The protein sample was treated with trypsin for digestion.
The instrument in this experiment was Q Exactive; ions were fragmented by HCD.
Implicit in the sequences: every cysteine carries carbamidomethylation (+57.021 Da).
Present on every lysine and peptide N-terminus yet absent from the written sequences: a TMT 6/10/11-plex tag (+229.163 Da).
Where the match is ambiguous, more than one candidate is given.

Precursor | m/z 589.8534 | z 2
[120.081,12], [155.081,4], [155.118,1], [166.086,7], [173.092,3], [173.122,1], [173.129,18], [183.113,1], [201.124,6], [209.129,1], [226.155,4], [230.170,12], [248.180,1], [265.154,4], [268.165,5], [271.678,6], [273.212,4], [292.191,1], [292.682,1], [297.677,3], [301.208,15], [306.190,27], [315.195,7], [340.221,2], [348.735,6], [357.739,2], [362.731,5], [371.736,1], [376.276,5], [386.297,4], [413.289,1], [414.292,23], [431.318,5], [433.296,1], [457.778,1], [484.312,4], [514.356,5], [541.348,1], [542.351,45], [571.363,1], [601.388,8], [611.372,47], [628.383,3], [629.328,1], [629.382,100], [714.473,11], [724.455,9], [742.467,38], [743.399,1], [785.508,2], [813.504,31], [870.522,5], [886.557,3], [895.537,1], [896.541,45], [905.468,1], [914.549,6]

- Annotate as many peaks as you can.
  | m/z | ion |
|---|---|
| 120.081 | imm(F) |
| 155.081 | int(AT-H2O) |
| 166.086 | y1 |
| 173.092 | int(AT) |
| 173.129 | int(SL-CO) |
| 183.113 | int(SL-H2O) |
| 201.124 | int(SL) |
| 230.170 | whole tag |
| 265.154 | y2 |
| 273.212 | a1 |
| 301.208 | b1 |
| 386.297 | a2 |
| 414.292 | b2 |
| 514.356 | a3 |
| 542.351 | b3 |
| 601.388 | a4 |
| 611.372 | b4-H2O |
| 629.382 | b4 |
| 714.473 | a5 |
| 724.455 | b5-H2O |
| 742.467 | b5 |
| 785.508 | a6 |
| 813.504 | b6 |
| 886.557 | a7 |
| 896.541 | b7-H2O |
| 914.549 | b7 |

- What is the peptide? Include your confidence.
  ALQSLATVF
P(correct): 0.99